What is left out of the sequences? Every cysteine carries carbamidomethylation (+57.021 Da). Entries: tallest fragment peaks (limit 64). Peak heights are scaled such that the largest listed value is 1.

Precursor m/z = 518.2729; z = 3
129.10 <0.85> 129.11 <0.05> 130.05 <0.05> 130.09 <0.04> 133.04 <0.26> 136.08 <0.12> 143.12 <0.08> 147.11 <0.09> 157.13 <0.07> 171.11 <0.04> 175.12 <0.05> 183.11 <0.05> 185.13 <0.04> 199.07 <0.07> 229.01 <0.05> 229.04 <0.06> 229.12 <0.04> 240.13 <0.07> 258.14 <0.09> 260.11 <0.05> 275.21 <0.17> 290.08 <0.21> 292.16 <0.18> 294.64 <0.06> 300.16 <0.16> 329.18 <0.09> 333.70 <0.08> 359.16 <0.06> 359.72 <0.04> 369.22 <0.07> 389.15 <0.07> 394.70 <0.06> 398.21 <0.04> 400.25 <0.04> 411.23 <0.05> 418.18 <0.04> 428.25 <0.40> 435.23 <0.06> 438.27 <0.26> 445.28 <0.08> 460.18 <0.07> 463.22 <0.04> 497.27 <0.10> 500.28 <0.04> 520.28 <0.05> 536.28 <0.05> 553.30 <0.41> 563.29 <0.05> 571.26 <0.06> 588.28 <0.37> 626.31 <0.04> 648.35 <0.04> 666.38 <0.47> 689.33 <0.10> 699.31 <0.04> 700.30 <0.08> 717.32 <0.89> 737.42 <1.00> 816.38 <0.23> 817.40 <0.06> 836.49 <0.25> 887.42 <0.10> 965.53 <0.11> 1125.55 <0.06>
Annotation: 147.11: y1+ +K, 275.21: y2+ +K, 438.27: y3+ +Y, 553.30: y4+ +D, 666.38: y5+ +L, 333.70: y5++, 737.42: y6+ +A, 369.22: y6++, 836.49: y7+ +V, 965.53: y8+ +E, 1125.55: y9+ +C, 563.29: y9++, 648.35: y11++ +AV, 258.14: b2+ +KE, 329.18: b3+ +A, 428.25: b4+ +V, 588.28: b5+ +C, 294.64: b5++, 717.32: b6+ +E, 359.16: b6++, 816.38: b7+ +V, 887.42: b8+ +A, 129.10: y1-H2O+, 130.09: y1-NH3+, 536.28: y4-NH3+, 240.13: b2-H2O+, 411.23: b4-NH3+, 571.26: b5-NH3+, 699.31: b6-H2O+, 700.30: b6-NH3+, 400.25: a4+, 689.33: a6+, 143.12: internal AV-CO, 157.13: internal AL-CO, 171.11: internal AV, 185.13: internal AL, 229.12: internal EV, 260.11: internal VC, 290.08: internal CE, 292.16: internal YK, 300.16: internal EAV, 389.15: internal VCE, 460.18: internal EAVC, 463.22: internal ALDY, 520.28: internal LDYK, 133.04: imm C(cam), 136.08: imm Y
Peptide: KEAVCEVALDYKK (99%)
Mods: only the fixed ones
Precursor mass error: +0.1 ppm
Share of listed intensity explained: 90%
Backbone bonds with an ion: 11 of 12
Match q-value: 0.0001
Taxon: Homo sapiens

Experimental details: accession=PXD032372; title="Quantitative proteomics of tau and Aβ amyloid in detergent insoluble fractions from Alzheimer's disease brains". Material from Homo sapiens was analysed. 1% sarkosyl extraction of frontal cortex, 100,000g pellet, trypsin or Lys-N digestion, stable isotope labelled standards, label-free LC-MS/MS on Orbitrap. Sample conditions: material: frontal cortex; clinical group: Alzheimer's disease. Peptides were produced with Lys-N as the protease. The spectra come from Orbitrap Eclipse, and fragmentation was by HCD.